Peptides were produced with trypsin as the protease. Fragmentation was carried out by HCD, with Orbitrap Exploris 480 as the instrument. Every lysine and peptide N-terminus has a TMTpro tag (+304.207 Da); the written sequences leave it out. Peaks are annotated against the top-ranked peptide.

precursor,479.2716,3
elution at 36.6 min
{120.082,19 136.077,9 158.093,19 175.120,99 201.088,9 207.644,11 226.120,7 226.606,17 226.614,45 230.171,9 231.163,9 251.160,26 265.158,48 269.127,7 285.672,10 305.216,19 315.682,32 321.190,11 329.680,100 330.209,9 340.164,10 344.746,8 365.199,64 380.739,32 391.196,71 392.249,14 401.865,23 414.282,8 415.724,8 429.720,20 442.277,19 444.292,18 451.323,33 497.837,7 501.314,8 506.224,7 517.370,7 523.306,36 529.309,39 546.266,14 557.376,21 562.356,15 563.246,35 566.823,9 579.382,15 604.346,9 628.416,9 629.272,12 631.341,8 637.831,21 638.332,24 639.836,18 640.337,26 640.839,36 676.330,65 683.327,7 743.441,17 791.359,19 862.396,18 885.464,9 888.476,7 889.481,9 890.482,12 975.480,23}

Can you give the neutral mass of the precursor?
Computed: 1434.793 Da. Method: (m/z − 1.00728) × 3.

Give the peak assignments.
  175.120 y1
  391.196 y3
  676.330 y6
  523.306 b7(2+)
  563.246 y5
  380.739 b4(2+)
  975.480 y9
  557.376 b2-NH3
  305.216 intact tag
  158.093 y1-NH3
  791.359 y7
  862.396 y8
  743.441 b4-NH3
  231.163 b1(2+)
  566.823 b8(2+)
  628.416 b3-NH3
  631.341 b9(2+)
  506.224 y4

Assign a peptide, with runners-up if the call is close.
RLADLGDSER 99%